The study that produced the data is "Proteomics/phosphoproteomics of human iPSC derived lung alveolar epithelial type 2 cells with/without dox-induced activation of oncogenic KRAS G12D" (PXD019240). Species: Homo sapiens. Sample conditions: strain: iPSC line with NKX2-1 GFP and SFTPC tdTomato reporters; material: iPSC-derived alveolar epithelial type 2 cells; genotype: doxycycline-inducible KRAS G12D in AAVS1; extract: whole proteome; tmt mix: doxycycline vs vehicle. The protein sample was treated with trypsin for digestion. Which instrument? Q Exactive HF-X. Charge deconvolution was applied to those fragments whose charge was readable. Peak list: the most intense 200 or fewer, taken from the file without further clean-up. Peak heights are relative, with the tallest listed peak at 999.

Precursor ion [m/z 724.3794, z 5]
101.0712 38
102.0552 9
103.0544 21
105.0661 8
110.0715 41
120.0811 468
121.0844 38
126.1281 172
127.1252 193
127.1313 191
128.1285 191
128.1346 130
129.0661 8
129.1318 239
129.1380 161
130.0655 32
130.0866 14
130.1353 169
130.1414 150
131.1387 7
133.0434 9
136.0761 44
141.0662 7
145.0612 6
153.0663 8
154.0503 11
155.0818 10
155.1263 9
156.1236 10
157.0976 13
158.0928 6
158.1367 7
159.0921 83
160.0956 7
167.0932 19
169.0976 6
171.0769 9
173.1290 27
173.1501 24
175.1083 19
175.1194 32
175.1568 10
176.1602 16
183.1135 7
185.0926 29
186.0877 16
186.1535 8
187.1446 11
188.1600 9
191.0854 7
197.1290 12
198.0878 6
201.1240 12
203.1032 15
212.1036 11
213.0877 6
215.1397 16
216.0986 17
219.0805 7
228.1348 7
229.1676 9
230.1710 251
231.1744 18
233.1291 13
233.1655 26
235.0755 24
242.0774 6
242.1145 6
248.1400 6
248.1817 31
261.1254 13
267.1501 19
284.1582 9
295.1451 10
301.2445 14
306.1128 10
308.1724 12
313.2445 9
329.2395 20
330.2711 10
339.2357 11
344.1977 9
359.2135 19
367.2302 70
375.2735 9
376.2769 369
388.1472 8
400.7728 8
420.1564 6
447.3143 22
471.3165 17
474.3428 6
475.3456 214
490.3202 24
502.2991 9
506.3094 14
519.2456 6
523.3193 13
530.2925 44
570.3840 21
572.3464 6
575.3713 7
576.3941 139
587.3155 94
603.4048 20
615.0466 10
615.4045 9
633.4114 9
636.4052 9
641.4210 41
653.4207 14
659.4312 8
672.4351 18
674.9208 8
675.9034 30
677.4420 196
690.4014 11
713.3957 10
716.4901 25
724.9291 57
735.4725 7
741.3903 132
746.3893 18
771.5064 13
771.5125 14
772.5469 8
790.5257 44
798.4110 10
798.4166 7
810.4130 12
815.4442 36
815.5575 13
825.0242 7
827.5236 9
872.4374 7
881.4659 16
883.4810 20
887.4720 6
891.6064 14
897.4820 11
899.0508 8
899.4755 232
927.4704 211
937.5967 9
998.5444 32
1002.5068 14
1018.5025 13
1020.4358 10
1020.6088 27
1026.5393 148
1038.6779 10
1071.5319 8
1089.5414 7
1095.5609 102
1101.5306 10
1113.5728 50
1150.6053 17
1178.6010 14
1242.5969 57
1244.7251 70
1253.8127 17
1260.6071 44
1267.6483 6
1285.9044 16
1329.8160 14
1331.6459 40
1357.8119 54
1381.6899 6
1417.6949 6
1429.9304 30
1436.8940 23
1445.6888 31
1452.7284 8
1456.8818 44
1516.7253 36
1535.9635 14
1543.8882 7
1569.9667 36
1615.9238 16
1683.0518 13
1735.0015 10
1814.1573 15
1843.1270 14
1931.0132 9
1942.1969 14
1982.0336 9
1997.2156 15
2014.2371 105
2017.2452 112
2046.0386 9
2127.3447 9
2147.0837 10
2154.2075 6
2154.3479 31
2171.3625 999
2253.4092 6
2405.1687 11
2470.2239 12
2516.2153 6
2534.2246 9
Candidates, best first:
  (+229.16)-HYGPGWVSM(+15.99)ANAGK(+229.16)DTN(+0.98)GSQFFITTVK(+229.16) - more likely than not, 75%
  (+229.16)-HYGPGWVSM(+15.99)ANAGK(+229.16)DTNGSQ(+0.98)FFITTVK(+229.16) - less likely, 15%
Species: Homo sapiens
Fragment assignments for the first candidate: 120.0811 = imm(F) | 376.2769 = y1+ | 230.1710 = tag ion | 129.1318 = reporter ion | 899.4755 = a6+ | 475.3456 = y2+ | 927.4704 = b6+ | 677.4420 = y4+ | 127.1252 = reporter ion | 128.1285 = reporter ion | 127.1313 = reporter ion | 126.1281 = reporter ion | 130.1353 = reporter ion | 129.1380 = reporter ion | 130.1414 = reporter ion | 1026.5393 = b7+ | 576.3941 = y3+ | 741.3903 = b5+ | 128.1346 = reporter ion | 1095.5609 = b8-H2O+ | 587.3155 = b3+ | 159.0921 = imm(W) | 367.2302 = b1+ | 1242.5969 = b9-H2O+ | 1113.5728 = b8+ | 1260.6071 = b9+ | 790.5257 = y5+ | 136.0761 = imm(Y) | 530.2925 = b2+ | 110.0715 = imm(H) | 1331.6459 = b10+ | 101.0712 = imm(Q) | 121.0844 = imm(F) isotope | 1516.7253 = b12+ | 998.5444 = a7+ | 1445.6888 = b11+ | 185.0926 = TT-H2O internal | 173.1290 = TV-CO internal | 235.0755 = SM(+15.99) internal | 267.1501 = FF-CO internal | 175.1083 = TT-CO internal | 231.1744 = tag ion isotope | 216.0986 = SQ internal | 215.1397 = IT internal | 186.0877 = AN internal | 203.1032 = TT internal | 197.1290 = IT-H2O internal | 201.1240 = TV internal | 2470.2239 = b20-CH4SO+ | 187.1446 = IT-CO internal | 212.1036 = GPG internal | 713.3957 = a5+ | 295.1451 = FF internal | 2147.0837 = b16+ | 306.1128 = SM(+15.99)A internal | 155.0818 = GP internal | 502.2991 = a2+ | 1982.0336 = b15-CH4SO+ | 937.5967 = y6+ | 1931.0132 = b14+ | 2534.2246 = b20+ | 2046.0386 = b15+ | 659.4312 = y4-H2O+ | 129.0661 = AG internal | 1452.7284 = b12-CH4SO+ | 388.1472 = N(+0.98)GSQ internal | 219.0805 = M(+15.99)A internal | 131.1387 = reporter ion | 183.1135 = TV-H2O internal | 160.0956 = imm(W) isotope | 191.0854 = M(+15.99)A-CO internal | 158.0928 = AN-CO internal | 1381.6899 = b11-CH4SO+ | 145.0612 = GS internal | 420.1564 = SM(+15.99)AN internal | 2516.2153 = b20-H2O+ | 1267.6483 = b10-CH4SO+ | 1417.6949 = a11+ | 198.0878 = SQ-H2O internal